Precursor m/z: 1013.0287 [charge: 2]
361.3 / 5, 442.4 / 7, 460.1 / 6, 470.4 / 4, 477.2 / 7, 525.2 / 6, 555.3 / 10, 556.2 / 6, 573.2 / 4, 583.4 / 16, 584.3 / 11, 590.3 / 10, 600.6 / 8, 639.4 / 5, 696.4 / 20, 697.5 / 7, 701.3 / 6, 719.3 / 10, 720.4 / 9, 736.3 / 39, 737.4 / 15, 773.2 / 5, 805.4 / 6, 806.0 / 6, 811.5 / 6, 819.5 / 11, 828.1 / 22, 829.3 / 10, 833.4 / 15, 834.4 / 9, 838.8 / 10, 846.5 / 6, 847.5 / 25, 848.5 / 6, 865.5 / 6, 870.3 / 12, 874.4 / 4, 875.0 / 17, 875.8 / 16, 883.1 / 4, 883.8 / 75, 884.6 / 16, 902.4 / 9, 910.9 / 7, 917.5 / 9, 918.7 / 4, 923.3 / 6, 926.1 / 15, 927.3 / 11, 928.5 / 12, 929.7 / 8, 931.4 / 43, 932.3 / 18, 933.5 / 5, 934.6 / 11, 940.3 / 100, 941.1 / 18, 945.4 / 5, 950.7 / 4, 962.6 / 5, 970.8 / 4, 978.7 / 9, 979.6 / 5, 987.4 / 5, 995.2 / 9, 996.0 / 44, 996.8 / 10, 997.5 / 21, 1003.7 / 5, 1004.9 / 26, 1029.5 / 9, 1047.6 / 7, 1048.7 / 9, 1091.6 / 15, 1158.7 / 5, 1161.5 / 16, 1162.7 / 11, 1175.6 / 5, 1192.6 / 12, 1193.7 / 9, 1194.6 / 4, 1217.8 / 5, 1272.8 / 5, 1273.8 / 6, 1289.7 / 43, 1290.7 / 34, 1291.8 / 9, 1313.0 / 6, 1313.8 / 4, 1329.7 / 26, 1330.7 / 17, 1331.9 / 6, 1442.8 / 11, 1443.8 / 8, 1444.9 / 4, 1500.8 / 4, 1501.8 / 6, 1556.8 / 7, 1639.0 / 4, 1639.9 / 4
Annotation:
  525.2 y4
  555.3 a5
  583.4 b5
  639.4 y5
  696.4 b6
  697.5 b6 13C
  719.3 y6-NH3
  736.3 y6
  737.4 y6 13C
  805.4 a7
  819.5 b14^2
  833.4 b7
  834.4 b7 13C
  883.8 b15^2
  917.5 b8-NH3
  934.6 b8
  940.3 b16^2
  1029.5 b9-H2O
  1047.6 b9
  1091.6 y9
  1161.5 b10
  1162.7 b10 13C
  1175.6 y10-NH3
  1192.6 y10
  1193.7 y10 13C
  1272.8 b11-NH3
  1289.7 b11
  1290.7 b11 13C
  1329.7 y11
  1330.7 y11 13C
  1442.8 y12
  1443.8 y12 13C
  1500.8 b13
Possible sequences:
* GFQHLLHTLNQPNHQLQ (99%)
Theoretical neutral mass: 2024.0340 Da
Explained intensity: 48%
Backbone bonds with an ion: 12 of 16
From protein: Alpha-1-antiproteinase (SERPINA1, P34955)
Taxon: Bos taurus
Neutral mass: 2024.043 Da
Residues whose order the peaks leave open: G1-L5

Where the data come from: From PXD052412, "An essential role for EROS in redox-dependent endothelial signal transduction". Sampled organism(s): Homo sapiens. Recorded for this sample: strain: HUVEC; material: cells. Proteins were digested with trypsin. MS2 spectra: CID, acquired on LTQ Orbitrap Elite. The fragment scans are low resolution (about ±0.5 m/z).